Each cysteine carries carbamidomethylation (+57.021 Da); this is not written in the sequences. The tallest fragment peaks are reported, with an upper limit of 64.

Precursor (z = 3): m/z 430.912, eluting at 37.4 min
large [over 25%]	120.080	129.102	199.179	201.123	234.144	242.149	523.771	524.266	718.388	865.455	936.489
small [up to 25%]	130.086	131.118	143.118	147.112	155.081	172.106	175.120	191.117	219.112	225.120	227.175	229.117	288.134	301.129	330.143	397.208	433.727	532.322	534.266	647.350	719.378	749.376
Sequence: IIQAFALHYSK
Confidence: 0.99
PTMs: none
Theoretical neutral mass: 1289.7132 Da
Share of listed intensity explained: 74%
Observed mass: 1289.714 Da
Order not shown by the fragments: none
Peak annotations: [(199.179, "a2"), (120.080, "immonium F"), (524.266, "y9-17(2+)"), (129.102, "y1-18"), (523.771, "y9-18(2+)"), (936.489, "y8"), (865.455, "y7"), (242.149, "int IQ"), (718.388, "y6"), (234.144, "y2"), (397.208, "y3"), (534.266, "y4"), (147.112, "y1"), (647.350, "y5"), (191.117, "int AF-28"), (301.129, "int HY"), (130.086, "y1-17"), (227.175, "b2"), (219.112, "int AF")]

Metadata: The sample material stems from Caenorhabditis elegans. Recorded for this sample: material: embryos; treatment: heat stress (26 °C); extract: GFP-Trap immunoprecipitation. Proteins were proteolysed with trypsin. Fragmentation: HCD; instrument: Orbitrap Exploris 480.